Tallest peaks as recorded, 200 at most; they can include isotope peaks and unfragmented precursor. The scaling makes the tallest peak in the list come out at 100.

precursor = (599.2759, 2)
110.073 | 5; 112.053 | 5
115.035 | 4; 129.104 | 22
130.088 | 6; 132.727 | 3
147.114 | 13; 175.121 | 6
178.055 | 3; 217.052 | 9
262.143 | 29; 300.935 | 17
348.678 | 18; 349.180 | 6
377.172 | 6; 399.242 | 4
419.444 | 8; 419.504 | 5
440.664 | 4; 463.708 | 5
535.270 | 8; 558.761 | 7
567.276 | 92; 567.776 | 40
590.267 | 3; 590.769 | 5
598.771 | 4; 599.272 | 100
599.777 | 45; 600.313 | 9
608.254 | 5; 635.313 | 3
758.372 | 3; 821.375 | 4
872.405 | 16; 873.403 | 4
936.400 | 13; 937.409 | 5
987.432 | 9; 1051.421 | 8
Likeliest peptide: RIESM(ox)GMDDK 65% / RIESMGM(ox)DDK 25%
Protein's organism: Brochothrix thermosphacta
Explained peaks (first sequence): 147.114 y1 +K; 262.143 y2 +D; 377.172 y3 +D; 399.242 b3 +RIE; 821.375 b7; 936.400 b8 +D; 1051.421 b9 +D; 129.104 y1-H2O; 130.088 y1-NH3; 872.405 b8-CH4SO; 987.432 b9-CH4SO; 567.276 parent-CH4SO^2; 590.267 parent-H2O^2; 599.272 parent^2; 567.776 parent-CH4SO^2+i; 599.777 parent^2+i; 873.403 b8-CH4SO+i; 937.409 b8+i

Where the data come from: Recorded for this sample: material: bacterial cells; medium: meat simulation medium; time: exponential growth phase. Protease for the digest: trypsin. The instrument was Q Exactive HF-X, and the fragmentation method was HCD.